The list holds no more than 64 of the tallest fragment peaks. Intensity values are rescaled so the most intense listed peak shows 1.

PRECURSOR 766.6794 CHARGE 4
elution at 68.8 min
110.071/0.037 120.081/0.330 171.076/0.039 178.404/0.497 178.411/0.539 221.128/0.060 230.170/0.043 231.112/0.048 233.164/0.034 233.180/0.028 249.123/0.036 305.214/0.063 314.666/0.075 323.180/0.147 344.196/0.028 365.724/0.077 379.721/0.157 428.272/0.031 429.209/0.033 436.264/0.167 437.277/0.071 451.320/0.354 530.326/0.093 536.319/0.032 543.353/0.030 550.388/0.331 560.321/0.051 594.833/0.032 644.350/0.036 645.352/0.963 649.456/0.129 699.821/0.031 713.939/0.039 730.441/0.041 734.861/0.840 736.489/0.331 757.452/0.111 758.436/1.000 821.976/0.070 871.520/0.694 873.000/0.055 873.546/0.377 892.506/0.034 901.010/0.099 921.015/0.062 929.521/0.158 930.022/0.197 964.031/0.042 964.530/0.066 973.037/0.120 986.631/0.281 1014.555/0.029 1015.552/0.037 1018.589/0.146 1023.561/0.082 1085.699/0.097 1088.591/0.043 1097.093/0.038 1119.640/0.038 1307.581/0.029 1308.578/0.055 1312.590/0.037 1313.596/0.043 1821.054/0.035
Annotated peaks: 451.320: y1, 550.388: y2, 649.456: y3, 736.489: y4, 873.546: y5, 437.277: y5++, 986.631: y6, 1085.699: y7, 543.353: y7++, 713.939: y10++, 757.452: y11++, 821.976: y12++, 901.010: y14++, 929.521: y15++, 973.037: y16++, 1023.561: y17++, 1097.093: y18++, 530.326: b2, 645.352: b3, 758.436: b4, 871.520: b5, 1018.589: b6, 1119.640: b7, 428.272: y5-H2O++, 921.015: y15-NH3++, 964.031: y16-H2O++, 964.530: y16-NH3++, 1014.555: y17-H2O++, 1088.591: y18-NH3++, 730.441: a4, 221.128: internal-FT-CO, 231.112: internal-FT-H2O, 249.123: internal-FT, 429.209: internal-SNNL, 110.071: Imm-H, 120.081: Imm-F, 305.214: intact tag, 930.022: y15++ isotope
Best candidate: (tmtpro)-PQDIIFTSGGTESNNLVIHSVVK(tmtpro)
Conf.: almost certain, 99%
Modified residues: a TMTpro tag on the N-terminus and a TMTpro tag on K23
Chemical formula: C124[13C]14H225N31[15N]4O42
Calculated monoisotopic mass: 3062.6897 Da
Precursor mass error: -0.4 ppm
Explained intensity: 68%
Taxon: Homo sapiens
Measured neutral mass: 3062.688 Da
Order not fixed by the main ion series: P1-Q2, G10-T11, N14-L16

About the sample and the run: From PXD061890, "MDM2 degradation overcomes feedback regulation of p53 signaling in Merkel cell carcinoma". organism=Homo sapiens. The digest was prepared with trypsin. Note that the data were acquired on Orbitrap Fusion Lumos with HCD fragmentation.